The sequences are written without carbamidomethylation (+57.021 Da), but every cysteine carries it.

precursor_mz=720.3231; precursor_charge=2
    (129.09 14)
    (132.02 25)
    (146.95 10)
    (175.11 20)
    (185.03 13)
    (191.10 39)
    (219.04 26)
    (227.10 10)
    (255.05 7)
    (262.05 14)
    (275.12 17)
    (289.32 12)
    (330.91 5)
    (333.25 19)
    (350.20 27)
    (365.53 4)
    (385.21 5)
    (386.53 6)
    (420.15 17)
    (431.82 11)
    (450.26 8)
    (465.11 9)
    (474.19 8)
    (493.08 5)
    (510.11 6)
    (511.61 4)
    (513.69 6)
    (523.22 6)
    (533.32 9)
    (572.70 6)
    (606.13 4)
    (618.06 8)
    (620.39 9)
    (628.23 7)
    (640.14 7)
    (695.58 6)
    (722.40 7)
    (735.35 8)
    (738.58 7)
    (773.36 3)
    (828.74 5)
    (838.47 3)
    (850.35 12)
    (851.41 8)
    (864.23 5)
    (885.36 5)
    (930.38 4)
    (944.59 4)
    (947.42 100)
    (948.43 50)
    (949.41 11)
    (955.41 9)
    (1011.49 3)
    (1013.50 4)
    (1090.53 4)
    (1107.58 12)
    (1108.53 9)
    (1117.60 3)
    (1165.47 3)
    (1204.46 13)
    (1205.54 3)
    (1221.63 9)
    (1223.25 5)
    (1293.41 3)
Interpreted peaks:
  175.11 y1 +R
  289.32 y2 +N
  420.15 y3 +M
  533.32 y4 +I
  620.39 y5 +S
  850.35 y7 +ET
  947.42 y8 +P
  474.19 y8²⁺
  1107.58 y9 +C
  1221.63 y10 +N
  219.04 b2 +AF
  333.25 b3 +N
  493.08 b4 +C
  930.38 y8-NH3
  1090.53 y9-NH3
  1204.46 y10-NH3
  191.10 a2
  465.11 a4
  851.41 y7 M+1
  948.43 y8 M+1
  1108.53 y9 M+1
  1205.54 y10-NH3 M+1
Suggested sequence: AFNCPETSIMNR
ID confidence: confident
Close rivals: n/a
Modifications: only the fixed ones
Chemical formula: C59H94N18O20S2
Mass error: -1.2 ppm
Matched intensity: 55%
Bond coverage: 9 of 11
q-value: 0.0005
Source protein: Phosphate-regulating neutral endopeptidase PHEX isoform X1 (phex, A0AC58IPQ3)
Observed mass: 1438.632 Da
Stretches of unproven order: A1-F2, E6-T7

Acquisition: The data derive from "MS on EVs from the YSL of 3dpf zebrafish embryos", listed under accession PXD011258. Species of origin: Danio rerio. The peptides come from proteins digested with trypsin. The mass spectrometer used was LTQ Orbitrap, with HCD as the fragmentation method. The fragment scans are low resolution (about ±0.5 m/z).